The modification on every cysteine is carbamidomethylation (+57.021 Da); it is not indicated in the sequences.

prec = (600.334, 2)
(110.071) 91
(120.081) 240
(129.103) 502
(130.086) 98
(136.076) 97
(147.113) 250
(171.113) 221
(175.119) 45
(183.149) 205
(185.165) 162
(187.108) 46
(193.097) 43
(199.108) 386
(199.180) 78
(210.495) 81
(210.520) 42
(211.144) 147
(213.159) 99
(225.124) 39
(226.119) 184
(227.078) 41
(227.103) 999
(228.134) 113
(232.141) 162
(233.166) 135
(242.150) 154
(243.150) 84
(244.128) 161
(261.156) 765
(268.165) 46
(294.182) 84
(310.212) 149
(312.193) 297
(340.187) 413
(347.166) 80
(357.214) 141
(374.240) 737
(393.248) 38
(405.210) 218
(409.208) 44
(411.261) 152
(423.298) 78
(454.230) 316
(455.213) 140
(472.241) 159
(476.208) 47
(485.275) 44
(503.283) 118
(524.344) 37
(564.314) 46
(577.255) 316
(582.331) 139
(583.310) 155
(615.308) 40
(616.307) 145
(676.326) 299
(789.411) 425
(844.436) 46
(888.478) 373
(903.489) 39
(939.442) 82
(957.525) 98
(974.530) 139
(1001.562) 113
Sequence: TPIVLVGN[Deamidated]GSNK (98%)
Modifications: deamidation on N8; Theoretical neutral mass: 1198.6558 Da; Bond coverage: 8 of 11; Source protein: Cell wall binding protein cwp27 (cwp27, Q188M7); Species: Clostridioides difficile; Precursor neutral mass: 1198.653 Da; Order not fixed by the main ion series: T1-P2, G7-N8, G9-S10
Identified fragments:
| m/z | ion |
|---|---|
| 261.156 | y(2) |
| 129.103 | y(1)-H2O |
| 789.411 | y(8) |
| 199.108 | b(2) |
| 888.478 | y(9) |
| 577.255 | y(6) |
| 676.326 | y(7) |
| 312.193 | b(3) |
| 147.113 | y(1) |
| 171.113 | a(2) |
| 405.210 | y(4) |
| 244.128 | y(2)-NH3 |
| 411.261 | b(4) |
| 310.212 | internal PIV |
| 1001.562 | y(10) |
| 130.086 | y(1)-NH3 |
| 294.182 | b(3)-H2O |
| 423.298 | internal PIVL |
| 393.248 | b(4)-H2O |
| 524.344 | b(5) |

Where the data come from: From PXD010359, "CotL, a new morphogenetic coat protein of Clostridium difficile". The sample was taken from Clostridioides difficile 630. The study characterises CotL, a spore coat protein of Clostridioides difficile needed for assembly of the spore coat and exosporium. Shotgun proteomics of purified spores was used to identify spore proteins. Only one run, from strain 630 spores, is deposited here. Recorded for this sample: strain: 630; material: spores; extract: total spore proteins, urea 8 M. The digesting enzyme was trypsin. The instrument was Q Exactive HF, and the fragmentation method was HCD.